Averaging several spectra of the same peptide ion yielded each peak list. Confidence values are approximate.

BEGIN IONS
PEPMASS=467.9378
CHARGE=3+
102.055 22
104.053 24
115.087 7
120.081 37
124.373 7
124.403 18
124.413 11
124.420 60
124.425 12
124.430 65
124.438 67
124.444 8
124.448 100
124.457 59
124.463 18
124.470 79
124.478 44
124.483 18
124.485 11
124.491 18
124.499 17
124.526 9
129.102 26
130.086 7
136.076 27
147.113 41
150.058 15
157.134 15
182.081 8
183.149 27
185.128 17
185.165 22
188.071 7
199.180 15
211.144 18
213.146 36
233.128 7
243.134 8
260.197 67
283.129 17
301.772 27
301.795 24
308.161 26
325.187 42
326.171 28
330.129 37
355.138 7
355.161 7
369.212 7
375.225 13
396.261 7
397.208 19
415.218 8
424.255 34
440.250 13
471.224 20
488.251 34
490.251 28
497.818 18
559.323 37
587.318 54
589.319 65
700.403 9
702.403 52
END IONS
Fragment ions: 147.11 = y1 +K, 260.20 = y2 +I, 375.23 = y3 +D, 490.25 = y4 +D, 589.32 = y5 +V, 702.40 = y6 +I, 488.25 = b4, 587.32 = b5 +V, 700.40 = b6 +L, 129.10 = y1-H2O, 130.09 = y1-NH3, 471.22 = b4-NH3, 233.13 = a2, 559.32 = a5, 325.19 = int. PLN, 330.13 = int. VDD, 424.26 = int. PLNV, 136.08 = imm. Y
Call: YPLNVLIVDDIK
Confidence: 0.99
PTMs: none; Chemical formula: C66H108N14O19; Explained intensity: 35%; Taxon: Escherichia coli; Stretches of unproven order: Y1-N4

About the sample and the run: Sample organism: Escherichia coli. Fragmentation: HCD.